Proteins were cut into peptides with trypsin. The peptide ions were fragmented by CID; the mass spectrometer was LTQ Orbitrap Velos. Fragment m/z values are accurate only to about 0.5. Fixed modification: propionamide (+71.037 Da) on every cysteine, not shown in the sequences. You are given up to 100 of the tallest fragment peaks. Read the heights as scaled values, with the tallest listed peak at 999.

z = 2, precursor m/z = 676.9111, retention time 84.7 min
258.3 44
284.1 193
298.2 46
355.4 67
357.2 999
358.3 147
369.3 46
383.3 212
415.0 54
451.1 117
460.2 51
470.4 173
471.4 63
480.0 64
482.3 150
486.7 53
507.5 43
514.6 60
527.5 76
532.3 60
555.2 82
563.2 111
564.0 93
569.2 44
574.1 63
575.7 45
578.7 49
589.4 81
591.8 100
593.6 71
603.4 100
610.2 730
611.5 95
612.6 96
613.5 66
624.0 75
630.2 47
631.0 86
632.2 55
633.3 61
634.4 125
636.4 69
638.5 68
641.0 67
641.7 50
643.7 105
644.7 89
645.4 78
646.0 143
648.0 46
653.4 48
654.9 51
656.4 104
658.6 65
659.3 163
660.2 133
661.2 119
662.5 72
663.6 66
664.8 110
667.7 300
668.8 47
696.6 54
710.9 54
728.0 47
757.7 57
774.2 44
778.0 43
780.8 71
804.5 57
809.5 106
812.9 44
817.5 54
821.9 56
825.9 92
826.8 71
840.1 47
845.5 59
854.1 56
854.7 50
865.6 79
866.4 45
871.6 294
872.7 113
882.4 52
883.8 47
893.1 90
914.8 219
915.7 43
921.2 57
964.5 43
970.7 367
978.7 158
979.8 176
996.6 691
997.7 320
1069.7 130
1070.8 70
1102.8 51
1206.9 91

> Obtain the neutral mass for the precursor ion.
The value is 1351.808 Da, the product of (m/z − 1.00728) and 2.

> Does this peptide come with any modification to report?
No.

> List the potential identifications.
GIIVVNTEGIPIK, probability 99%

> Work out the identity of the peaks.
284.1  b3
355.4  a4
357.2  y3
358.3  y3 13C
383.3  b4
470.4  y4
471.4  y4 13C
482.3  b5
527.5  y5
591.8  y11++
638.5  y6-H2O
656.4  y6
667.7  prec-H2O++
809.5  b8-NH3
865.6  b9-H2O
871.6  y8
872.7  y8 13C
970.7  y9
978.7  b10-H2O
996.6  b10
997.7  b10 13C
1069.7  y10
1070.8  y10 13C
1206.9  b12